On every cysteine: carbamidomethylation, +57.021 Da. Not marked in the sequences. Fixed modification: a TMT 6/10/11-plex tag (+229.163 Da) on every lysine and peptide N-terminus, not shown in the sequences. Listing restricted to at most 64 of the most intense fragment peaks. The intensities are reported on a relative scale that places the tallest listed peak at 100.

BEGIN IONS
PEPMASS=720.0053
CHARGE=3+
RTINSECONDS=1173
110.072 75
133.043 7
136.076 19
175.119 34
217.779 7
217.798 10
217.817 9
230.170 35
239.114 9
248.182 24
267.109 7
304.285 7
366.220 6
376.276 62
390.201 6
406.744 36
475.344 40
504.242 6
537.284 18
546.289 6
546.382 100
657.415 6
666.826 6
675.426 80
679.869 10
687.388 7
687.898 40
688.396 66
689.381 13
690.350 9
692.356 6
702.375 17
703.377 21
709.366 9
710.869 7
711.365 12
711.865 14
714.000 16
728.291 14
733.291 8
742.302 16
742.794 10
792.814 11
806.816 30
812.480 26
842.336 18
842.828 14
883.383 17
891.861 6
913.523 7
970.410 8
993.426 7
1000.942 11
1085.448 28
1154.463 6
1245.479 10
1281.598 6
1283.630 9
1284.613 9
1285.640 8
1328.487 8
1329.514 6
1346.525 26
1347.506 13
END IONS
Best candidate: CNTDYSDCTHEAVK (very high, 99%)
PTMs: only the fixed ones; Chemical formula: C83[13C]8H142N22[15N]2O32S2; Calculated mass: 2156.9872 Da; Species: Rattus norvegicus; Observed mass: 2156.994 Da; Order not fixed by the main ion series: T3-Y5
Matched peaks: Imm-H 110.07, Imm-C(cam) 133.04, Imm-Y 136.08, whole tag 230.17, int(TH) 239.11, int(HE) 267.11, y1 376.28, b1 390.20, y5++ 406.74, y2 475.34, b2 504.24, y7++ 537.28, y3 546.38, y4-H2O 657.42, y4 675.43, precursor-H2O+++ 714.00, b10-H2O++ 733.29, b10++ 742.30, b11++ 806.82, y5 812.48, b12++ 842.34, b5 883.38, b13++ 891.86, y6 913.52, b6 970.41, b7 1085.45, b8 1245.48, b9-H2O 1328.49, b9-NH3 1329.51, b9 1346.53

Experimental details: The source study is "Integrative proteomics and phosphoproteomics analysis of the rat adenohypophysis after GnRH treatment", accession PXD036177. The analysed material came from Rattus norvegicus. Conditions of this sample: material: adenohypophysis; multiplexed conditions: negative control and GnRH (gonadorelin) treated. The proteins were cleaved with trypsin. The spectra come from Q Exactive HF, and fragmentation was by HCD.